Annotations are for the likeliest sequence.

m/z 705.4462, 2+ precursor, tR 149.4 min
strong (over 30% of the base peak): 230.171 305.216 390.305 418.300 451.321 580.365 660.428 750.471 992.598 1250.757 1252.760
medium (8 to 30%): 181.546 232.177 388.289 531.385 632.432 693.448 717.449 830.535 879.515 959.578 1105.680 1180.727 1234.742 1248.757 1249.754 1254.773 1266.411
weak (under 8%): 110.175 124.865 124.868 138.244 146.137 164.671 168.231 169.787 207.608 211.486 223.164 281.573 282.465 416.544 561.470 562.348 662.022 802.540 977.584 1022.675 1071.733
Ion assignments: 451.321: y1 | 580.365: y2 | 693.448: y3 | 750.471: y4 | 879.515: y5 | 992.598: y6 | 418.300: b1 | 531.385: b2 | 660.428: b3 | 717.449: b4 | 830.535: b5 | 959.578: b6 | 390.305: a1 | 632.432: a3 | 802.540: a5 | 305.216: whole tag
Peptide call: [+304.2071]-ILEGLEK[+304.2071]
Confidence in the match: 0.98
Modified residues: a TMTpro tag on the N-terminus and a TMTpro tag on K7
Share of listed intensity explained: 60%
Backbone bonds with an ion: 6 of 6
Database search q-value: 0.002
Measured neutral mass: 1408.878 Da
Residues whose order the peaks leave open: none

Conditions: The sample under study is from Mus musculus. Experimental condition: strain: Ts65Dn x B6C3F1 offspring; material: cerebral cortex synaptic fraction; extract: Triton-insoluble synaptic fraction. Peptides were produced with trypsin as the protease. Data were collected on Orbitrap Fusion.